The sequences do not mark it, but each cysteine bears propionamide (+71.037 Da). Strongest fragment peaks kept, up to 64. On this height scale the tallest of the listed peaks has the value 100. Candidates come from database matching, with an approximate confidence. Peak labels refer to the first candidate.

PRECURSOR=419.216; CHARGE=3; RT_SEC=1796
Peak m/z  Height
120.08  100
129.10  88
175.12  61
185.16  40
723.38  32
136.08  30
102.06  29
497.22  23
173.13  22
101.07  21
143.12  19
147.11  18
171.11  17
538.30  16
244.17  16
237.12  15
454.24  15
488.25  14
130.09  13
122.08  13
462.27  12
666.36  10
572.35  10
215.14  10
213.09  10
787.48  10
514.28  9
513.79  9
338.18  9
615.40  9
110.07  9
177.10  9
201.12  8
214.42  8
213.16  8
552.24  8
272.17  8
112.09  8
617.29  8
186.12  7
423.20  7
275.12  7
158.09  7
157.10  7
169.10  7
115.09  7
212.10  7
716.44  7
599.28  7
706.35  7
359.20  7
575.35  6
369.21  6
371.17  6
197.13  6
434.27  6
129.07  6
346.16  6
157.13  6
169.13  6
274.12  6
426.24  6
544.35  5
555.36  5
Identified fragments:
175.12,y1 +R
423.20,y3 +TM[Oxidation]
212.10,y3^2+
552.24,y4 +E
462.27,b4
575.35,b5 +L
158.09,y1-NH3
359.20,y3-CH4SO
488.25,y4-CH4SO
617.29,y5-CH4SO
434.27,a4
102.06,Imm-E
112.09,Imm-R-NH3
136.08,Imm-Y
Rank 1: KVAYLEETM[Oxidation]R
Reliability: 90%
Modified residues: oxidation on M9
Formula: C54H90N14O18S
Matched intensity: 22%
Bonds covered: 5 of 9
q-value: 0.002
Observed mass: 1254.626 Da
Residues the ladder does not order: K1-Y4, T8-M9

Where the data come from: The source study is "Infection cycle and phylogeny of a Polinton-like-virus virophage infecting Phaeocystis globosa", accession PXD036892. Viral lysates: SDS lysis, SDS-PAGE and in-gel trypsin digestion, 60 min gradient. Cells: SDS lysis, bead beating and sonication, S-Trap in-solution trypsin digestion, 120 min gradient. Nano-LC-MS/MS on Q Exactive Plus or HF, positive mode, data-dependent HCD. The sample: method: Q Exactive HF. Peptides were produced with trypsin as the protease. Peptides were fragmented with HCD.